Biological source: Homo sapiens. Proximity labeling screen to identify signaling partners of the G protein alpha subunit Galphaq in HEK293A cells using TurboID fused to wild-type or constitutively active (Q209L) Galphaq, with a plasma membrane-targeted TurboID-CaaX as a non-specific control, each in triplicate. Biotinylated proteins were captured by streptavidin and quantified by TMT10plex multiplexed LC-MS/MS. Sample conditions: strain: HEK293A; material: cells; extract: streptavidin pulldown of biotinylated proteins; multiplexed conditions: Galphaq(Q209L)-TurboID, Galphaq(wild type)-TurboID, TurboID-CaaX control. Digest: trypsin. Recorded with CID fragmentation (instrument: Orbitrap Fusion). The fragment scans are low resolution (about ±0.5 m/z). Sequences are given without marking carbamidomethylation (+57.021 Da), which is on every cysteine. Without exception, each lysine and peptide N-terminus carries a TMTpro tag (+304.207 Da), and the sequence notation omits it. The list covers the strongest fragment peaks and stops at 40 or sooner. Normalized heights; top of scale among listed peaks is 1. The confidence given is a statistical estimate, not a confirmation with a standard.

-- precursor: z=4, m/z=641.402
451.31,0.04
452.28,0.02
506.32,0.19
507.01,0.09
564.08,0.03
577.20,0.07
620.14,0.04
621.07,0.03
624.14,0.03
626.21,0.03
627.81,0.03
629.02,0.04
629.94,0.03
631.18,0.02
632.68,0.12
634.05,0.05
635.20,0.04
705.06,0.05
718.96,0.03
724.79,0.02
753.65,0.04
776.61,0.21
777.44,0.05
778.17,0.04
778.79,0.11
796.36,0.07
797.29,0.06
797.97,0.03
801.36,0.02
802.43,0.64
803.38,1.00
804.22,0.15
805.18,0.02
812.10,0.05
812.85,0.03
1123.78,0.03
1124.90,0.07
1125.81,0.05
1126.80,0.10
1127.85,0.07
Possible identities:
1) SSLLEKGLDGAKK, 99%
Molecular formula: C90[13C]28H204N20[15N]8O32; Monoisotopic mass: 2561.5899 Da; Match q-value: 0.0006; Protein's organism: Homo sapiens; Residues whose order the peaks leave open: S1-K6, G7-L8, G10-K13
What each peak is:
451.31,0.04 (n/a)
452.28,0.02 (n/a)
506.32,0.19 (y4++)
507.01,0.09 (n/a)
564.08,0.03 (n/a)
577.20,0.07 (n/a)
620.14,0.04 (n/a)
621.07,0.03 (n/a)
624.14,0.03 (n/a)
626.21,0.03 (n/a)
627.81,0.03 (n/a)
629.02,0.04 (n/a)
629.94,0.03 (n/a)
631.18,0.02 (n/a)
632.68,0.12 (n/a)
634.05,0.05 (b6++)
635.20,0.04 (n/a)
705.06,0.05 (n/a)
718.96,0.03 (n/a)
724.79,0.02 (n/a)
753.65,0.04 (n/a)
776.61,0.21 (b9++)
777.44,0.05 (n/a)
778.17,0.04 (n/a)
778.79,0.11 (n/a)
796.36,0.07 (n/a)
797.29,0.06 (n/a)
797.97,0.03 (n/a)
801.36,0.02 (n/a)
802.43,0.64 (n/a)
803.38,1.00 (n/a)
804.22,0.15 (n/a)
805.18,0.02 (n/a)
812.10,0.05 (n/a)
812.85,0.03 (n/a)
1123.78,0.03 (n/a)
1124.90,0.07 (n/a)
1125.81,0.05 (n/a)
1126.80,0.10 (y5)
1127.85,0.07 (y5 13C)